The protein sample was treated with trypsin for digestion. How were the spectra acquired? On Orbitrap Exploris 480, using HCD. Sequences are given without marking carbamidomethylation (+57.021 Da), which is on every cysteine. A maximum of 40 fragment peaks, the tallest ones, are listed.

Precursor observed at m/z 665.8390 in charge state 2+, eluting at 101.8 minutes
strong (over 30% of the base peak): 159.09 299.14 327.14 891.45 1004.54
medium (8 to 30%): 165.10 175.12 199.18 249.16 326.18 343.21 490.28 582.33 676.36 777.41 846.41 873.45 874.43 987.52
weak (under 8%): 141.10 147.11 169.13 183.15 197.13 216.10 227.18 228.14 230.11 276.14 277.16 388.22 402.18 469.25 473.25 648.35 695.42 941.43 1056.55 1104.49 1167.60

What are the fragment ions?
- 175.12: y1 +R
- 343.21: y3 +PA
- 490.28: y4 +F
- 676.36: y5 +W
- 777.41: y6 +T
- 891.45: y7 +N
- 1004.54: y8 +I
- 1167.60: y9 +Y
- 327.14: b2 +YY
- 326.18: y3-17
- 473.25: y4-17
- 873.45: y7-18
- 874.43: y7-17
- 987.52: y8-17
- 299.14: a2
- 216.10: int. NT
- 228.14: int. IN
- 249.16: int. YI-28
- 277.16: int. YI
- 402.18: int. NTW
- 159.09: Imm-W

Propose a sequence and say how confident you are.
YYINTWFPAR
Certainty: 0.99

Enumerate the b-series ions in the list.
b2.